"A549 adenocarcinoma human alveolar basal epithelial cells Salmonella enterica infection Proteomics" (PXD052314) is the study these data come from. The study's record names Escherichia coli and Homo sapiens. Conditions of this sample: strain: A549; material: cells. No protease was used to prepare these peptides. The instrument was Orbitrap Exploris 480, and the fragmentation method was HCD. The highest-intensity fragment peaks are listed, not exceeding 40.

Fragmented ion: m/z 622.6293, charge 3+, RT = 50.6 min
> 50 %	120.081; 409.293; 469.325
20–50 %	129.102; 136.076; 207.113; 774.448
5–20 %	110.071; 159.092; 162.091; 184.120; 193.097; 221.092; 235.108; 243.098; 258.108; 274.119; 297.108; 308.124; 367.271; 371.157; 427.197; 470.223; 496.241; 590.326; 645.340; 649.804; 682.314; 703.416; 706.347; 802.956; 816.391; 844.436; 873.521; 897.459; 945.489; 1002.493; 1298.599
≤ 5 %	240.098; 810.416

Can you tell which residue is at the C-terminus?
D, aspartate.

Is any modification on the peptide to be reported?
Nope.

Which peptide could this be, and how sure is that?
FSGYLGTDQSKWKAYD
Reliability: 0.99
Alternative assignments: -

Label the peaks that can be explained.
[(297.108, "y2"), (496.241, "y4"), (682.314, "y5"), (810.416, "y6"), (1298.599, "y11"), (649.804, "y11^2"), (706.347, "y12^2"), (816.391, "y14^2"), (235.108, "b2"), (274.119, "b3-H2O"), (207.113, "a2"), (193.097, "int. GY-CO"), (221.092, "int. GY"), (308.124, "int. SGY"), (120.081, "immonium F"), (136.076, "immonium Y"), (159.092, "immonium W")]

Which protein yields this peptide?
S-formylglutathione hydrolase (ESD, P10768, Homo sapiens), residues 188 to 203.